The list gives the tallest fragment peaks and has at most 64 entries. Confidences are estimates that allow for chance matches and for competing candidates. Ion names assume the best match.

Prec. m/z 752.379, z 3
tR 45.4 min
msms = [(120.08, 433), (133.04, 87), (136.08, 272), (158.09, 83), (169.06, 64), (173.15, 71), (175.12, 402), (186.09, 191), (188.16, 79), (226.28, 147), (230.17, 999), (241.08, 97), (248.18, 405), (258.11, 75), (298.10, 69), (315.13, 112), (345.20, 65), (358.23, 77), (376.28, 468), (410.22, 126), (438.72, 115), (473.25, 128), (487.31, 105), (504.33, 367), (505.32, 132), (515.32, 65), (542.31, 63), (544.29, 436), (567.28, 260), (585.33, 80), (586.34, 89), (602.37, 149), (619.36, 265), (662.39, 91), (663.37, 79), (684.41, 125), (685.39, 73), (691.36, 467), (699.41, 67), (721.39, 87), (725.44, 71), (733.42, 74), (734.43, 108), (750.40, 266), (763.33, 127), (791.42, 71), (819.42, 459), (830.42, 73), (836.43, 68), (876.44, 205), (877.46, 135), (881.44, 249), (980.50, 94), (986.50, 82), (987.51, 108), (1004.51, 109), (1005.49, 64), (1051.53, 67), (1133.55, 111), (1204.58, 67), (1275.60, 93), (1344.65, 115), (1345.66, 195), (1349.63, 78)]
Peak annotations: 376.28: y1 +K(+229.16); 504.33: y2 +Q; 619.36: y3 +D; 750.40: y4 +M; 881.44: y5 +M; 980.50: y6 +V; 358.23: b1 +(+229.16)-Q; 473.25: b2 +D; 544.29: b3 +A; 691.36: b4 +F; 819.42: b5 +Q; 876.44: b6 +G; 1133.55: b8 +QE; 1204.58: b9 +A; 1275.60: b10 +A; 487.31: y2-NH3; 791.42: a5; 158.09: int QG-CO; 186.09: int QG; 258.11: int QE; 315.13: int GQE; 120.08: imm F; 230.17: intact tag
Assignment: (+229.16)-QDAFQGQEAAVMMDQK(+229.16)
How sure: secure
Chemical formula: C90[13C]8H157N23[15N]2O31S2; Calculated monoisotopic mass: 2254.1128 Da; Bond coverage: 14 of 15; Protein match: Nuclear receptor coactivator 3 (NCOA3, Q9Y6Q9); Protein positions: 1092-1107; Precursor neutral mass: 2254.115 Da; Order not fixed by the main ion series: Q7-E8

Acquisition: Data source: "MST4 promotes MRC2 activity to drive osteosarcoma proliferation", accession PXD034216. The sample analysed here came from Homo sapiens. For digestion, trypsin was used. Fragmentation was carried out by HCD, with Orbitrap Fusion as the instrument.